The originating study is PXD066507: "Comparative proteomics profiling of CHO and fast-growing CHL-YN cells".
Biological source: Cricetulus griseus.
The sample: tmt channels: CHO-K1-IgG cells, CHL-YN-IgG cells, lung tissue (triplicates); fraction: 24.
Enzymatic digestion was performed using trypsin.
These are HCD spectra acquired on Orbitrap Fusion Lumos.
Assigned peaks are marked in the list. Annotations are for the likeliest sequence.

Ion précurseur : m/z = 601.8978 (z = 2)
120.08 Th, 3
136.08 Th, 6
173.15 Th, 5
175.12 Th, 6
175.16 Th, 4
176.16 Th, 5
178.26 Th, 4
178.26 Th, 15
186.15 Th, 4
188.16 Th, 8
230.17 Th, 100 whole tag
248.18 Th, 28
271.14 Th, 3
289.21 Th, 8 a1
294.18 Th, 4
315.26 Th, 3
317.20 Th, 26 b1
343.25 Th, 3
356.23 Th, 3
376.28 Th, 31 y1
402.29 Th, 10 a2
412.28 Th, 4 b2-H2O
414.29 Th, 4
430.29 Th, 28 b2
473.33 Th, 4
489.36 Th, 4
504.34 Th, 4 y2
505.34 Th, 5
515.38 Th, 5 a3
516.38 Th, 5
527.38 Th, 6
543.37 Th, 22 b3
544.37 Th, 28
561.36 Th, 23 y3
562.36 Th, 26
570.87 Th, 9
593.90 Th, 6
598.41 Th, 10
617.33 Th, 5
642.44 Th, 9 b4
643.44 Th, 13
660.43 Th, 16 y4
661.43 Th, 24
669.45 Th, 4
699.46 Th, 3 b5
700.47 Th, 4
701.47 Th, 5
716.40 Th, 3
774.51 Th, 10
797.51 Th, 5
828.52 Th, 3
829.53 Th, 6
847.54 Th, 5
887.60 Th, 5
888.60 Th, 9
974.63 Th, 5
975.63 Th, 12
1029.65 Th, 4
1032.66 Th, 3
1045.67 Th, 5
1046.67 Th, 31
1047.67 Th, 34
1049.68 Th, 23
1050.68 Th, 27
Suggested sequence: [TMT6plex]-SLIVGQK[TMT6plex] (secure)
Modifications: a TMT 6/10/11-plex tag on the N-terminus and a TMT 6/10/11-plex tag on K7
Calculated monoisotopic mass: 1201.7800 Da
Error: +0.9 ppm
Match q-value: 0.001
Precursor neutral mass: 1201.781 Da
Order not fixed by the main ion series: none